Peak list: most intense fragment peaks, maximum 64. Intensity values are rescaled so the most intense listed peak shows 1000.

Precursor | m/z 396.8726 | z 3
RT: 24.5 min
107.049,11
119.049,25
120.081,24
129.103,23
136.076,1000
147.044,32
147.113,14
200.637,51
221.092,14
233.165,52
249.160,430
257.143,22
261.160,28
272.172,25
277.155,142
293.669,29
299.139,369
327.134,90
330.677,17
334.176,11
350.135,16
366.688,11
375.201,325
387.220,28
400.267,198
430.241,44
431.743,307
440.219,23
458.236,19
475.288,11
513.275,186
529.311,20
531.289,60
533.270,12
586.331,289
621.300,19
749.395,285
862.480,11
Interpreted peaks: 129.10 y1-18; 136.08 imm. Y; 147.11 y1; 200.64 y3^2+; 221.09 internal-YG; 249.16 internal-YI-28; 277.16 internal-YI; 293.67 y5^2+; 299.14 a2; 327.13 b2; 334.18 internal-IYG; 350.14 internal-YGE; 366.69 y6-17^2+; 375.20 y6^2+; 400.27 y3; 431.74 y7^2+; 440.22 b3; 513.28 y8^2+; 529.31 y4; 586.33 y5; 749.40 y6; 862.48 y7
Suggested sequence: YYIYGEPRK
Chance of being right: 0.99
Other contenders: none close
PTMs: none; Formula: C57H81N13O15; Error: -1.3 ppm; Intensity explained: 90%; Bonds covered: 7 of 8

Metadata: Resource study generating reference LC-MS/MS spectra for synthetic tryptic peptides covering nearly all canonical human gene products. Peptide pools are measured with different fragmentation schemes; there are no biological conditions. Sample conditions: run type: standard. The peptide ions were fragmented by HCD. Origin: chemical peptide synthesis.